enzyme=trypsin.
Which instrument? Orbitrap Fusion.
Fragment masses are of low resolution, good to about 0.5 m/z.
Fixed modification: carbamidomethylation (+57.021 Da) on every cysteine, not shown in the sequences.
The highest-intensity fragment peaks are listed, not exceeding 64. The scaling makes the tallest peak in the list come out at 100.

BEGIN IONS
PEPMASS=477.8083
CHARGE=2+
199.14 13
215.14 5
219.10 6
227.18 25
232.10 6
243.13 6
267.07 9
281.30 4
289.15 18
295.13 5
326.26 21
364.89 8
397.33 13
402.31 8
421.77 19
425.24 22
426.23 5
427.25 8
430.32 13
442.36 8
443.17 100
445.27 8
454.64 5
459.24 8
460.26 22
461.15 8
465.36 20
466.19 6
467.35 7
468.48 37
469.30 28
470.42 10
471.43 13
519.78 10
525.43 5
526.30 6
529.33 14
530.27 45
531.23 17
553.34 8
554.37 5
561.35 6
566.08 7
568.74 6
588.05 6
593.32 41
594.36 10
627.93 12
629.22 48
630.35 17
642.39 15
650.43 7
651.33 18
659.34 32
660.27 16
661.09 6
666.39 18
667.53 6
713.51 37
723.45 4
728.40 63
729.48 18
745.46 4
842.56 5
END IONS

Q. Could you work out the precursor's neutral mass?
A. Using (m/z − 1.00728) × 2, the mass is 953.602 Da.

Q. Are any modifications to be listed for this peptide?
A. No, none to report.

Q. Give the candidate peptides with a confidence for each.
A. ILVVGALGGR
Posterior probability: 99%

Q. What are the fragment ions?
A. 199.14 a2, 215.14 y2-NH3, 227.18 b2, 232.10 y2, 289.15 y3, 326.26 b3, 364.89 y8^2, 397.33 a4, 402.31 y4, 425.24 b4, 426.23 b4+i, 468.48 prec-H2O^2, 530.27 y6, 531.23 y6+i, 553.34 b6, 629.22 y7, 630.35 y7+i, 666.39 b7, 667.53 b7+i, 723.45 b8, 728.40 y8, 729.48 y8+i

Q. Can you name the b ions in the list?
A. b2, b3, b4, b6, b7 and b8.